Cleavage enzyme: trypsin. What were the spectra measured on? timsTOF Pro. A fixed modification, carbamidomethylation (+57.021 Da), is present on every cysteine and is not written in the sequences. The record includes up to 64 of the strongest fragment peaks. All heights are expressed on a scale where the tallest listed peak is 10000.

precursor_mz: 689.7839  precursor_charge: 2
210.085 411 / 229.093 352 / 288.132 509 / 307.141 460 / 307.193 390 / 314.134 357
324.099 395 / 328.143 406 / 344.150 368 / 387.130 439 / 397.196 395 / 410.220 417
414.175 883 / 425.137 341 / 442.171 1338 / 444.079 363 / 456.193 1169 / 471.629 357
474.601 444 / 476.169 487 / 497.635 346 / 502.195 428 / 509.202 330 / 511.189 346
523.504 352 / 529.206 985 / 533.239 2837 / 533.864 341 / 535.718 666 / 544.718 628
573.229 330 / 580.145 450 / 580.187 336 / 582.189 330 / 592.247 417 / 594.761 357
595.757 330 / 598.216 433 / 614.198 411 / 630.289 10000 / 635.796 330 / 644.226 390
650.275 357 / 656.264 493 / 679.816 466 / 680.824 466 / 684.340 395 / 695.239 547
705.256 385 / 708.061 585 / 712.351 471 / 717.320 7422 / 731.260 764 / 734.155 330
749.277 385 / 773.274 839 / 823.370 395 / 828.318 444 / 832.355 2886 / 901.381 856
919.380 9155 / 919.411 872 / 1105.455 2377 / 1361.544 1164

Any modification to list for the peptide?
No modification to report.

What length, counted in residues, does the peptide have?
Number of residues: 12.

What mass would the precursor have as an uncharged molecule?
That works out to 1377.553 Da: (m/z − 1.00728) × 2.

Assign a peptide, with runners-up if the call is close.
1. DGTWSDSPPECK, probability 99%

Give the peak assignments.
307.141 = y2; 533.239 = y4; 630.289 = y5; 717.320 = y6; 832.355 = y7; 919.380 = y8; 1105.455 = y9; 749.277 = b7; 901.381 = y8-H2O; 544.718 = y9-NH3++; 594.761 = y10-H2O++; 442.171 = b4-H2O; 529.206 = b5-H2O; 644.226 = b6-H2O; 731.260 = b7-H2O; 828.318 = b8-H2O; 288.132 = TW internal; 387.130 = PEC internal